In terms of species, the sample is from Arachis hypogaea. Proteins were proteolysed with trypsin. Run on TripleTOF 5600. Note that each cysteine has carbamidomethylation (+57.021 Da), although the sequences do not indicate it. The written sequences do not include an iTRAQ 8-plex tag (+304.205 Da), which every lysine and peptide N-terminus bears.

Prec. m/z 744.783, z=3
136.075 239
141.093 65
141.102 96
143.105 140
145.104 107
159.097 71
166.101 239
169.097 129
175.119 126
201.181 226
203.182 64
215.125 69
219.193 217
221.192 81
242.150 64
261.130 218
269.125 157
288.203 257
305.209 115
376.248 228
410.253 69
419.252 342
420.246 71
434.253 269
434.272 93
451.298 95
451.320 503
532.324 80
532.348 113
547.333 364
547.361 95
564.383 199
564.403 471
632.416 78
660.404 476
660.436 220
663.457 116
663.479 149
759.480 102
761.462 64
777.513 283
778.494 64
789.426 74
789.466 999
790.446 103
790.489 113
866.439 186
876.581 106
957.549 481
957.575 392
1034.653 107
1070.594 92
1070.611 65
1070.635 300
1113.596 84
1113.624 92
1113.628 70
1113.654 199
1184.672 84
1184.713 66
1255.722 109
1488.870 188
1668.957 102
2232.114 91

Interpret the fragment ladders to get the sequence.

Precursor m/z 744.783, charge 3+, neutral mass 2231.327 Da.

y series, C-terminal end first, starting from the mass of water plus a proton (19.018):
y1 451.320: +432.302 = K(+304.21)
y2 564.403: +113.083 = L/I
y3 663.479: +99.076 = V
y4 777.513: +114.034 = N
y5 876.581: +99.068 = V
y7 1034.653: +158.072 = a gap that could be A + S, or G + T
MH+ minus the last y ion: 1197.68 = a gap that this step does not resolve

b ions, from the N-terminus, starting at a proton (1.007):
b1 434.253: +433.246 = E with the terminal +304.21
b2 547.333: +113.080 = L/I
b3 660.436: +113.103 = L/I
b4 789.466: +129.030 = E
b6 957.549: +168.083 = a gap that could be A + P
b7 1070.635: +113.086 = L/I
b9 1255.722: +185.087 = a gap that could be A + N, or G + Q
b? 1668.957: +413.235 = a gap that this step does not resolve
Spacing between the final b ion and MH+ minus water: 545.37 = a gap that could be K(+304.21) + L/I

The complement of y 1034.653 lies 128.05 from b 1070.635: Q
The complement of y 1034.653 lies 57.03 from b 1255.722: G
The complement of y 876.581 lies 101.04 from b 1255.722: T

What the steps support is ELLE[168.083]LQGTVNVLK; they leave the rest open. L = Leu or Ile.

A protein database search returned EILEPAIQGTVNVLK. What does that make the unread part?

Gap 168.083 -> PA (168.090)
The whole peptide comes to 2231.335 Da, against 2231.327 measured.

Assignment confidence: 0.99
What each peak is: internal PA-CO (141.102); internal PA (169.097); internal IQ (242.150); b1 (434.253); y1 (451.320); b2 (547.333); y2 (564.403); a3 (632.416); b3 (660.436); y3 (663.479); y4 (777.513); b4 (789.466); y5 (876.581); b6 (957.549); y7 (1034.653); b7 (1070.635); b9 (1255.722); b13 (1668.957)